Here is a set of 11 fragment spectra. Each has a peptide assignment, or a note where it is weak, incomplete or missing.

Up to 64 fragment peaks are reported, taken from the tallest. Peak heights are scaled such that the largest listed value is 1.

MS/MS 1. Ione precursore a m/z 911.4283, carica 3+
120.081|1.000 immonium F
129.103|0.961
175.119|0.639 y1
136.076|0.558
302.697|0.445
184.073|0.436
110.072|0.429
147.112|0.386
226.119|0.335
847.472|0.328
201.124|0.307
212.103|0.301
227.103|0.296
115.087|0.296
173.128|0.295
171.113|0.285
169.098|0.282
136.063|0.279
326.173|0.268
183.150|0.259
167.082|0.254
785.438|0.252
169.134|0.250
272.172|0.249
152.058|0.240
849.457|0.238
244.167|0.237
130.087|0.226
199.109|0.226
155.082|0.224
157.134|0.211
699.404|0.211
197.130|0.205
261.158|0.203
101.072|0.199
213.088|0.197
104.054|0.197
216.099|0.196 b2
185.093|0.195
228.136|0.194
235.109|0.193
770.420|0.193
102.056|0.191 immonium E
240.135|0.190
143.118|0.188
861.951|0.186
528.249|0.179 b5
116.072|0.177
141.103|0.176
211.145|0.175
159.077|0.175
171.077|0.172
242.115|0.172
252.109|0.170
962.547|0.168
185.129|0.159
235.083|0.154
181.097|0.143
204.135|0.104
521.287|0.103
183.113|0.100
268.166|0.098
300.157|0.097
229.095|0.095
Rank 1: NTTNPEDIILGPPRTSFAS(+79.97)AT(+79.97)TLR (confidence 0.15); NTTNPEDIILGPPRTS(+79.97)FAS(+79.97)ATTLR (confidence 0.10); NTTNPEDIILGPPRTSFAS(+79.97)ATT(+79.97)LR (confidence 0.05); NTTNPEDIILGPPRT(+79.97)SFAS(+79.97)ATTLR (confidence 0.05); anything else (confidence 0.65)
Measured neutral mass: 2731.263 Da

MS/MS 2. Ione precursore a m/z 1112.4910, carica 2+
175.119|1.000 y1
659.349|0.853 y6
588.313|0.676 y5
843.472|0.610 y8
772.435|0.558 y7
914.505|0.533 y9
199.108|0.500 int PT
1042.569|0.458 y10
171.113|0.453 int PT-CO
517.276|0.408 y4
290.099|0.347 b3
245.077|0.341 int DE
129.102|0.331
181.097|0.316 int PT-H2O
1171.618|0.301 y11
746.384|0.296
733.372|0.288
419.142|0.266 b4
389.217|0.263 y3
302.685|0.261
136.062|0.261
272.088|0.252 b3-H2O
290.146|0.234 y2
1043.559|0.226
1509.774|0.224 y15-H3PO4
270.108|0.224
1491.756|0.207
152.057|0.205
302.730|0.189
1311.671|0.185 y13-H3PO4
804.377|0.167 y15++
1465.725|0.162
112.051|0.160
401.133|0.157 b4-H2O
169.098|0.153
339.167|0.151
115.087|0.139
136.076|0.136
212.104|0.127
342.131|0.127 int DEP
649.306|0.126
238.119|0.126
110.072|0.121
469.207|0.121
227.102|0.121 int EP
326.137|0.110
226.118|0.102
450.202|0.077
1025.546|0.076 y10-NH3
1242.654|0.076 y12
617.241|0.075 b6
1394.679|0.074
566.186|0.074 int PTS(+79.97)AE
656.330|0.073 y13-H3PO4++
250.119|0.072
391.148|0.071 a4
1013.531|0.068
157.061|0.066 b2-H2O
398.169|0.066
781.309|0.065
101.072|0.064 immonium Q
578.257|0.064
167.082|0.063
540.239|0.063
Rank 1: SSDEPTPTS(+79.97)AEQAALAAQVDR (confidence 0.95)
Monoisotopic mass: 2222.9693 Da
Measured neutral mass: 2222.967 Da
Order not shown by the fragments: S1-D3, P5-T6, P7-S9

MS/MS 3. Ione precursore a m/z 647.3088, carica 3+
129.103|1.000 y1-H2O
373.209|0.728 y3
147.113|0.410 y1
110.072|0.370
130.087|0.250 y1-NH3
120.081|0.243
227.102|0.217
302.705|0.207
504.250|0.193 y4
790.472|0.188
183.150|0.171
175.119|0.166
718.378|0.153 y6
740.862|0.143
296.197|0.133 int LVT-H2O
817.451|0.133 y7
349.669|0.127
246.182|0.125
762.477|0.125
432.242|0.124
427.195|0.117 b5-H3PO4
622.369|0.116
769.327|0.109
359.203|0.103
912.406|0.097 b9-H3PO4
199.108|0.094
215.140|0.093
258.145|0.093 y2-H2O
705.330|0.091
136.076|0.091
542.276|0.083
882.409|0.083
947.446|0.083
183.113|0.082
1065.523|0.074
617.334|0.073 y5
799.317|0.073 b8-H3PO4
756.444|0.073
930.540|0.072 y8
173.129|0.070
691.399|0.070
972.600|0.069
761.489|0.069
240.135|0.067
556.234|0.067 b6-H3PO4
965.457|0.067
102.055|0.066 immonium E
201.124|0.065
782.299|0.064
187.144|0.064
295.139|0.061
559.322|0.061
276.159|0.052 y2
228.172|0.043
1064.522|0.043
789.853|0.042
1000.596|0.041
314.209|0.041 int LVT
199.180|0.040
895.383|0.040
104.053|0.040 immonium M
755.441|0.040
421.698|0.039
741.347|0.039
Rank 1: SGS(+79.97)NVEENILVTLMPEK (confidence 0.50); S(+79.97)GSNVEENILVTLMPEK (confidence 0.50)
Measured neutral mass: 1938.905 Da

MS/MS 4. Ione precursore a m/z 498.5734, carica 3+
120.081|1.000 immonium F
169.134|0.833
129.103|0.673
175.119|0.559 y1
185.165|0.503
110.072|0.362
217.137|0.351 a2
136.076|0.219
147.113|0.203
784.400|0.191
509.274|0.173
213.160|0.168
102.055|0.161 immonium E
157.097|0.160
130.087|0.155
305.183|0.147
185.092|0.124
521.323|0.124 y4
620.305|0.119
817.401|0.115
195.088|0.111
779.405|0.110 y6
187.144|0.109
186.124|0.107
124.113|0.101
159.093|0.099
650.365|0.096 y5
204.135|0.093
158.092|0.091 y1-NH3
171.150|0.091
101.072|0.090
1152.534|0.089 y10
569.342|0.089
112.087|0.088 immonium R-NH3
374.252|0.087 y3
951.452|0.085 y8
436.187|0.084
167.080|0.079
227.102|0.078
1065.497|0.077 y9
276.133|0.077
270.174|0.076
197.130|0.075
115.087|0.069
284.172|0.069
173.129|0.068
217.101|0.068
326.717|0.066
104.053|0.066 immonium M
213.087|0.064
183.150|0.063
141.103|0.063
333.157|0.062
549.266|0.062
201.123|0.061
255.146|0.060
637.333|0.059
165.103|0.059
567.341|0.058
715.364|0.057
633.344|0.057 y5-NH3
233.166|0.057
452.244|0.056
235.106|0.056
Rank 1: LMPSNGDEEFAKR (confidence 0.99)
Monoisotopic mass: 1492.6980 Da
Measured neutral mass: 1492.698 Da
Order not shown by the fragments: L1-P3, G6-D7, A11-K12

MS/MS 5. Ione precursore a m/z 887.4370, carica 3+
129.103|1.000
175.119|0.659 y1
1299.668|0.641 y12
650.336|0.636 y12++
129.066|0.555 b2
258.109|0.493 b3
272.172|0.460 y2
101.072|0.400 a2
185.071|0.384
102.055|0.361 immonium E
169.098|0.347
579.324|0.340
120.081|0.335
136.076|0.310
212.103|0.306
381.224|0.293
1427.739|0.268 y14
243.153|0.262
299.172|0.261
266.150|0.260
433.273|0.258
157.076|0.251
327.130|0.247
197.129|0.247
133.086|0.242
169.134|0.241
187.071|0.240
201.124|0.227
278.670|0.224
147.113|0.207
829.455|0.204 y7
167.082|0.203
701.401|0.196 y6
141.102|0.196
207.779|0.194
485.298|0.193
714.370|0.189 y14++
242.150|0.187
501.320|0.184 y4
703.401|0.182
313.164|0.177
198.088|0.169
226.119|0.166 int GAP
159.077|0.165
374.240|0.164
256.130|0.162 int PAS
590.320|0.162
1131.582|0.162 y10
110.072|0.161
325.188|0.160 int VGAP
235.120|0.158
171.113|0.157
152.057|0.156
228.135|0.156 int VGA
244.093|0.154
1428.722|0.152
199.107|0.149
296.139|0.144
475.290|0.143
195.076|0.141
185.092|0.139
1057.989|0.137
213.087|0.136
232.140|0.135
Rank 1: GAEIS(+79.97)PVEASLVGAPASSQQAETKPR (confidence 0.75); GAEISPVEAS(+79.97)LVGAPASSQQAETKPR (confidence 0.15)
Measured neutral mass: 2659.289 Da

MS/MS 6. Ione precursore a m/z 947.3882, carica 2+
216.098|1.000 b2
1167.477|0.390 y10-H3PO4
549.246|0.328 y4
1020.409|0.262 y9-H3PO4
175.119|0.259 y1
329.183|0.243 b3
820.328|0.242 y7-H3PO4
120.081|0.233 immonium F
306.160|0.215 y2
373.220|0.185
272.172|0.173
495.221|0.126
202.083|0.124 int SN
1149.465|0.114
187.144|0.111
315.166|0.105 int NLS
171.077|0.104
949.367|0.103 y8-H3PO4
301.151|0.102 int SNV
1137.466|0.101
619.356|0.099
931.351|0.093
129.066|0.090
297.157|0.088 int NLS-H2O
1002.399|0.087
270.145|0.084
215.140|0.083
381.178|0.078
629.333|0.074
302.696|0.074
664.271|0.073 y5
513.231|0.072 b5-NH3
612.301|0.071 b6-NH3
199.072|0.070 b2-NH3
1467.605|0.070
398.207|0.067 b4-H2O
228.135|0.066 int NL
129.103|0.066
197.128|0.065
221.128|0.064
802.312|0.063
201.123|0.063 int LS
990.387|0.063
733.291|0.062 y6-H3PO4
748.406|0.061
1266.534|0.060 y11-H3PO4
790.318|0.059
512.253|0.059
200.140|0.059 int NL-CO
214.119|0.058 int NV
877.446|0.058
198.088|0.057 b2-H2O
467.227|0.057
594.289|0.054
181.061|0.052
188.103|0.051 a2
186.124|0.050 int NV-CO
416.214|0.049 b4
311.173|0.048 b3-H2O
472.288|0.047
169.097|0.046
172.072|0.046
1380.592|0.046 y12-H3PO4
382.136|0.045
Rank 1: TNLSNVFAESS(+79.97)DNEMR (confidence 0.80); TNLSNVFAES(+79.97)SDNEMR (confidence 0.15)
Measured neutral mass: 1892.762 Da

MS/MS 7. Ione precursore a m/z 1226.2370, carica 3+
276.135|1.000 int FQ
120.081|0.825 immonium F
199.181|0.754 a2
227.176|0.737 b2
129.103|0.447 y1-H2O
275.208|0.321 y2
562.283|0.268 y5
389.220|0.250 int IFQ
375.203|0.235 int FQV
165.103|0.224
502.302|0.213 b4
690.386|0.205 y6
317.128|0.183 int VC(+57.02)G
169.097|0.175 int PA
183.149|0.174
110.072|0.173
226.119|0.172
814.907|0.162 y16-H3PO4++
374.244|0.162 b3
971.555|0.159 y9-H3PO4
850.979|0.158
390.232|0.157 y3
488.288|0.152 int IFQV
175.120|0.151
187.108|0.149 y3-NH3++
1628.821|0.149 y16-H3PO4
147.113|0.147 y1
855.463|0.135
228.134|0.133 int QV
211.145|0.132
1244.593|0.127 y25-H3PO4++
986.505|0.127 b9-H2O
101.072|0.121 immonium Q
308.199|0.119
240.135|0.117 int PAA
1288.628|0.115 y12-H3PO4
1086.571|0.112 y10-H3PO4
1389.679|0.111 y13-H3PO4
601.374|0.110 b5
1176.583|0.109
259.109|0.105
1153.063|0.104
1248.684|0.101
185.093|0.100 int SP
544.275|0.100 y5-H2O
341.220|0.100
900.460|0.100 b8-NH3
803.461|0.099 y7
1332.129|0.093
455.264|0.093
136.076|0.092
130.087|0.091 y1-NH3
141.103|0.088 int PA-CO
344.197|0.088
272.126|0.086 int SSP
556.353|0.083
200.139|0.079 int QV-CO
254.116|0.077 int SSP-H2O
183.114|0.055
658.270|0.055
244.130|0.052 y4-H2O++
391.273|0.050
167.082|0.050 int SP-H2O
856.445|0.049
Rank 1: LIFQVC(+57.02)GVSSPSPSSESSTPAATSDDVS(+79.97)IKGDDKK (confidence 0.90)
Monoisotopic mass: 3675.6863 Da
Measured neutral mass: 3675.689 Da
Order not shown by the fragments: C6-S28, G31-D32

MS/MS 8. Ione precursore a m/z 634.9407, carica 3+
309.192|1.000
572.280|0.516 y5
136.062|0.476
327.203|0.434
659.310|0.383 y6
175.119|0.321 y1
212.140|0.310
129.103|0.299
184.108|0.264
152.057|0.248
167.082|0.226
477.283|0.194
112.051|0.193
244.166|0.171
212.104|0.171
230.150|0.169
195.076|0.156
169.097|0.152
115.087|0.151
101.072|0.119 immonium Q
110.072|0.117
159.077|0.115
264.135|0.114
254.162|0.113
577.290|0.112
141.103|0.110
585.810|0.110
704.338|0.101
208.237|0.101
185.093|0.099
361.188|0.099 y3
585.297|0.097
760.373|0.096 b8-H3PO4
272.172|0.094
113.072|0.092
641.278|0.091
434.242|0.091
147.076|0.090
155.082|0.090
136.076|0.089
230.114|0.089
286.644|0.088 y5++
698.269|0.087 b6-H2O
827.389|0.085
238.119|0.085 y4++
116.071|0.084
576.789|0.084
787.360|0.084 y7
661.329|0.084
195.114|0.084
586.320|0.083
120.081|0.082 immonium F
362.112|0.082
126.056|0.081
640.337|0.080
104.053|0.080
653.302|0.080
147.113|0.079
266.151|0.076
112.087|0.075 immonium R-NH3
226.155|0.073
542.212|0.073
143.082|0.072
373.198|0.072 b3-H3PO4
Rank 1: RFS(+79.97)GSTAASGNQSPNGER (confidence 0.50); RFSGS(+79.97)TAASGNQSPNGER (confidence 0.25); RFSGST(+79.97)AASGNQSPNGER (confidence 0.15); anything else (confidence 0.10)
Measured neutral mass: 1901.800 Da

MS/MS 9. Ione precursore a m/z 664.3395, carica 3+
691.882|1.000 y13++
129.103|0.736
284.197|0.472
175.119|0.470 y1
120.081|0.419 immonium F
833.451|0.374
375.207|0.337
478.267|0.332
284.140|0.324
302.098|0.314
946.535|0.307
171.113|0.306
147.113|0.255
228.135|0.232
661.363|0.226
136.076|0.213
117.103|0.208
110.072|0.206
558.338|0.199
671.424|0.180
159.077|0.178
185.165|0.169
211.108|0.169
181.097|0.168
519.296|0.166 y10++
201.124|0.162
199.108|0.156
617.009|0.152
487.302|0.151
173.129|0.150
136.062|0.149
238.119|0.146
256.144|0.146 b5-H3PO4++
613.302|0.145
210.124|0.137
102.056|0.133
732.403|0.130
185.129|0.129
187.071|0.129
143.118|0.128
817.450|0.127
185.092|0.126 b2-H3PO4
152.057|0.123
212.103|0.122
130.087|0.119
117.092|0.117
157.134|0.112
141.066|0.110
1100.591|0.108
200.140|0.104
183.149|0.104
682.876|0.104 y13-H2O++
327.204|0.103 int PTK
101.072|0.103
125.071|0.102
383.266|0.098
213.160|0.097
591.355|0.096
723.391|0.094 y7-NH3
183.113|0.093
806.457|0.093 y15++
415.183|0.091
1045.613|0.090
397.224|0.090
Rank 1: TT(+79.97)PTKPTFPSLPSRPGAR (confidence 0.75); T(+79.97)TPTKPTFPSLPSRPGAR (confidence 0.15)
Measured neutral mass: 1989.997 Da

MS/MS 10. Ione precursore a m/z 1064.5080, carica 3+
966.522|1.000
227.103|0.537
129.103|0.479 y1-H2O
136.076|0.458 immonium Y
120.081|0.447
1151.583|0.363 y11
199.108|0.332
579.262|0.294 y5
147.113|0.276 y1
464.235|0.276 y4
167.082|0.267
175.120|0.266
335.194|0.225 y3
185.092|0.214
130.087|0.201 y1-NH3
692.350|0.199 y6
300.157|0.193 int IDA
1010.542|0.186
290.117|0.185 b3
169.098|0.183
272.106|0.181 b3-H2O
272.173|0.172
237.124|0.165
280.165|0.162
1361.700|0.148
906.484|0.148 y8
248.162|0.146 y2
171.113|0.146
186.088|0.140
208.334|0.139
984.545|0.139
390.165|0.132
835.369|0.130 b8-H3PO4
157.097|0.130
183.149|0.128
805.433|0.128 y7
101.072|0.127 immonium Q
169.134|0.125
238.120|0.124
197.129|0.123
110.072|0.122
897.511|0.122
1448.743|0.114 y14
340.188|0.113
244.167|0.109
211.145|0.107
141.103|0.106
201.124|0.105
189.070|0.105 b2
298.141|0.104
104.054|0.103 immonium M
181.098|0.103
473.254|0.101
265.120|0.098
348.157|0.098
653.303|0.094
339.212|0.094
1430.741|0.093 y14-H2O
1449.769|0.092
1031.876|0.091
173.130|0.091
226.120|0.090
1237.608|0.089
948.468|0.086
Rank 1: GMTYT(+79.97)IDALLGQNSPTPSISGTTLLDESTK (confidence 0.30); GMTYTIDALLGQNS(+79.97)PTPSISGTTLLDESTK (confidence 0.30); GMTYTIDALLGQNSPT(+79.97)PSISGTTLLDESTK (confidence 0.25); anything else (confidence 0.15)
Measured neutral mass: 3190.502 Da

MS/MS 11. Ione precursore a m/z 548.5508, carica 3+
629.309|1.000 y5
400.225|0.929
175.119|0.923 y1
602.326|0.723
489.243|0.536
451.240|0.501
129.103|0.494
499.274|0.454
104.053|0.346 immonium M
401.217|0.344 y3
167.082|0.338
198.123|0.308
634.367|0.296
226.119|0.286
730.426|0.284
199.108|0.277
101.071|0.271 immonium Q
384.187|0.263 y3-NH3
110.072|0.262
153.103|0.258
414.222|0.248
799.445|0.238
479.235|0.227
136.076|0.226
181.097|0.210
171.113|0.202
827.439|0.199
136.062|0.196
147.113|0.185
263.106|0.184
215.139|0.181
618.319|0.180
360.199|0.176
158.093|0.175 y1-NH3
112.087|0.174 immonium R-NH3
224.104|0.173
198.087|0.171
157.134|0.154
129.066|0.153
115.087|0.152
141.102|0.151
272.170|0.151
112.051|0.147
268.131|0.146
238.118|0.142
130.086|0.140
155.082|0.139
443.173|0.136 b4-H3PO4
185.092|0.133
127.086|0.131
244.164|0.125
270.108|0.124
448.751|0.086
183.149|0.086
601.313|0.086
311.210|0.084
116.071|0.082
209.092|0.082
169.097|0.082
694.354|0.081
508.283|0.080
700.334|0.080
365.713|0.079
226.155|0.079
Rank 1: MNS(+79.97)QSQQMPMPER (confidence 0.50); MNSQS(+79.97)QQMPMPER (confidence 0.40)
Measured neutral mass: 1642.631 Da

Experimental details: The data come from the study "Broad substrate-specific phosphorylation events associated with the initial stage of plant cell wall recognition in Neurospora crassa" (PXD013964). Source organism: Neurospora crassa. The digest was prepared with trypsin. Acquisition was done on Q Exactive.